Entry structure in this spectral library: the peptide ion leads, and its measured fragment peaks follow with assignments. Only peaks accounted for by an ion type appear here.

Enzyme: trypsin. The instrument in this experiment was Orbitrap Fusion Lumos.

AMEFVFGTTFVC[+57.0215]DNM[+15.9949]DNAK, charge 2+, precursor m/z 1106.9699
* 120.08/19.87 imm(F)
* 175.09/51.22 a2
* 203.08/67.58 b2
* 219.15/18.18 int FV-CO
* 231.11/13.27 int TF-H2O
* 247.14/14.34 int FV
* 249.12/17.44 int TF
* 261.09/21.24 int ME
* 277.12/25.71 int EF
* 332.13/100.00 b3
* 332.19/12.02 y3
* 358.17/14.28 int EFV-H2O
* 376.18/12.06 int EFV
* 408.16/20.10 int MEF
* 447.22/25.02 y4
* 479.19/38.89 b4
* 530.26/10.34 y5-CH4SO
* 644.30/22.92 y6-CH4SO
* 708.30/23.16 y6
* 759.33/11.99 y7-CH4SO
* 823.31/9.23 y7
* 919.36/43.02 y8-CH4SO
* 983.35/43.09 y8
* 1018.42/25.27 y9-CH4SO
* 1082.42/12.74 y9
* 1165.49/20.90 y10-CH4SO
* 1229.49/10.74 y10
* 1330.54/9.58 y11
* 1488.59/18.03 y13
* 1571.67/20.32 y14-CH4SO
Probability: 0.99

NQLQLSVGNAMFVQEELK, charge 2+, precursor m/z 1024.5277
* 226.08/28.93 b2-NH3
* 242.15/18.40 int QL
* 243.11/100.00 b2
* 260.20/7.92 y2
* 339.17/11.61 b3-NH3
* 356.19/42.63 b3
* 371.23/5.24 y3-H2O
* 387.15/8.11 int QEE
* 389.24/5.79 y3
* 467.23/6.23 b4-NH3
* 484.25/15.72 b4
* 518.28/11.38 y4
* 580.30/7.09 b5-NH3
* 597.34/7.17 b5
* 628.33/10.52 y5-H2O
* 629.31/12.82 y5-NH3
* 646.34/25.39 y5
* 745.41/21.90 y6
* 892.48/16.65 y7
* 1094.56/10.42 y9
* 1208.60/5.86 y10
* 1265.62/27.27 y11
* 1364.68/10.74 y12
* 1451.71/17.74 y13
* 1564.80/14.66 y14
Probability: 0.99

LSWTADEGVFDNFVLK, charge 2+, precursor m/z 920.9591
* 120.08/6.20 imm(F)
* 129.10/6.52 y1-H2O
* 130.09/5.99 y1-NH3
* 147.11/9.89 y1
* 159.09/100.00 imm(W)
* 201.12/7.25 b2
* 246.12/8.13 int SW-CO
* 260.14/6.70 int WT-CO
* 260.20/15.03 y2
* 262.12/4.84 int NF
* 270.12/8.26 int WT-H2O
* 274.12/11.32 int SW
* 288.13/7.62 int WT
* 302.10/5.48 int DEG
* 357.16/8.22 int SWT-H2O
* 359.26/10.21 y3
* 369.19/12.68 b3-H2O
* 375.17/4.93 int SWT
* 377.15/14.58 int FDN
* 470.24/6.13 b4-H2O
* 476.21/8.22 int VFDN
* 506.34/7.73 y4
* 524.22/8.36 int FDNF
* 620.37/22.96 y5
* 735.41/8.94 y6
* 882.47/38.09 y7
* 981.54/6.05 y8
* 1038.56/32.93 y9
* 1167.60/11.80 y10
* 1282.63/25.24 y11
* 1353.67/18.47 y12
* 1454.71/12.02 y13
Probability: 0.99

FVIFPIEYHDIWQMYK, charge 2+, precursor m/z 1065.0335
* 120.08/20.95 imm(F)
* 136.08/5.88 imm(Y)
* 147.11/7.97 y1
* 183.15/11.60 int PI-CO
* 211.14/7.13 int PI
* 219.15/51.66 a2
* 245.13/4.84 int FP
* 247.14/100.00 b2
* 310.18/15.66 y2
* 315.14/6.02 int WQ
* 340.19/10.67 int PIE
* 360.23/28.30 b3
* 441.21/11.41 y3
* 503.25/4.81 int PIEY
* 545.20/5.00 int EYHD
* 552.25/5.39 y4-NH3
* 569.27/7.32 y4
* 640.30/8.81 int PIEYH
* 983.46/15.36 y7
* 1120.52/21.14 y8
* 1283.58/13.28 y9
* 1412.63/10.93 y10
* 1525.71/5.10 y11
* 1622.76/46.75 y12
* 1769.82/11.04 y13
Probability: 0.99